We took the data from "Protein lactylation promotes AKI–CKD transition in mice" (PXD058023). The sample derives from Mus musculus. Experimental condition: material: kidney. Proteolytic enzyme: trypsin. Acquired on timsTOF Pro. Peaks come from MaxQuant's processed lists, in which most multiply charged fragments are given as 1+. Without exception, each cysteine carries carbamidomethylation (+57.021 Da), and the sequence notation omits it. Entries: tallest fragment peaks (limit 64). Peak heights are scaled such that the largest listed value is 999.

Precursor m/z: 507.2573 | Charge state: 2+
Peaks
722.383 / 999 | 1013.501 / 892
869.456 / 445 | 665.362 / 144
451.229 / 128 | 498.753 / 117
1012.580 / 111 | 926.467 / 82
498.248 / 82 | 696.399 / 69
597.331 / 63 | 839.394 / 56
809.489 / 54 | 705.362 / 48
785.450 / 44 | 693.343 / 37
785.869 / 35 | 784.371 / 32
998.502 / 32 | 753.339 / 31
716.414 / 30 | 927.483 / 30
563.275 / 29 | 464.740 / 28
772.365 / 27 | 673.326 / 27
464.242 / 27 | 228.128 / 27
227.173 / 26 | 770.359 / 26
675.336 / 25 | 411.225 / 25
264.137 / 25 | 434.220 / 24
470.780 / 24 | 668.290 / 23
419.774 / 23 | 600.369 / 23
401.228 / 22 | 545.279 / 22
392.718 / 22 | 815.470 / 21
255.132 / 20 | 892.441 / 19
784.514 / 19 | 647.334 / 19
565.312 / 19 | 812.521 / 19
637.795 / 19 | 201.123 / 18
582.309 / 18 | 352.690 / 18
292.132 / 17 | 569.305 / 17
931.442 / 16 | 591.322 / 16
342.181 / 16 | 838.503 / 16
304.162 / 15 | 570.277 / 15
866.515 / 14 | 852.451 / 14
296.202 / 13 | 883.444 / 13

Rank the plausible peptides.
SGFGK[hydroxyisobutyryl]FER (confidence 0.90)

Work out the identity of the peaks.
a3 264.14, b3 292.13, y2 304.16, y5-H2O++ 352.69, y3 451.23, parent-H2O++ 498.25, b5-H2O 545.28, b5 563.28, y4 665.36, y5-NH3 705.36, y5 722.38, b7 839.39, y6 869.46, y7 926.47, parent 1013.50

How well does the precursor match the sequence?
Calc. m/z 507.2562, error +2.2 ppm.

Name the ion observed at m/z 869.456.
It is y6 at m/z 869.456: the last 6 residues (FGKFER), charge 1+.

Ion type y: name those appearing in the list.
y2, y3, y4, y5, y6 and y7.